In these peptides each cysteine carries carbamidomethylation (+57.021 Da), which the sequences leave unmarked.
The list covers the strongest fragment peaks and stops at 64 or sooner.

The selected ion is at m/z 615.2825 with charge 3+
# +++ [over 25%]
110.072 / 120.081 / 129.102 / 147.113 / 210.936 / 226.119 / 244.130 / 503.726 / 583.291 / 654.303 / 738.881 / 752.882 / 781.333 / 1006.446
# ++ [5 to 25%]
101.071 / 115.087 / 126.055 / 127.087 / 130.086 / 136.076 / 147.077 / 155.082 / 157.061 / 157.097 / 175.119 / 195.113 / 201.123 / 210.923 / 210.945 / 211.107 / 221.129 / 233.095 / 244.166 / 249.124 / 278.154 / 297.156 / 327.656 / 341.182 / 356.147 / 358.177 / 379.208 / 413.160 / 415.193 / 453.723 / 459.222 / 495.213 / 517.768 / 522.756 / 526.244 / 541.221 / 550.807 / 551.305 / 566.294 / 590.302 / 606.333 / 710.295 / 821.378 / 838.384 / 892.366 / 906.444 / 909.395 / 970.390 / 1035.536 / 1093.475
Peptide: IQHM(ox)QPSPQACNSAMK (prob. 0.99)
Theoretical neutral mass: 1842.8175 Da; Matched intensity: 45%; Backbone bonds with an ion: 10 of 15; Protein match: Ribonuclease 7 (RNASE7, Q9H1E1); Protein's organism: Homo sapiens; Measured neutral mass: 1842.826 Da; Order not shown by the fragments: I1-H3, C11-A14
What each peak is: 101.071: immonium Q; 110.072: immonium H; 129.102: y1-18; 130.086: y1-17; 147.113: y1; 278.154: y2; 297.156: internal-PQA; 327.656: b5^2; 379.208: b3; 413.160: internal-QHM(ox); 459.222: b8-18^2; 495.213: y9-17^2; 503.726: y9^2; 526.244: b4; 541.221: internal-QHM(ox)Q; 590.302: b5-64; 654.303: b5; 710.295: y6; 781.333: y7; 838.384: b7; 892.366: y8-17; 909.395: y8; 1006.446: y9; 1093.475: y10

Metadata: The sample was prepared from Homo sapiens. Recorded for this sample: material: stimulated saliva; extract: LysC and trypsin digest; method: nano-LC C18 reversed phase, Q Exactive HF, top12 DDA HCD. Proteins were cut into peptides with trypsin. Fragmentation was carried out by HCD.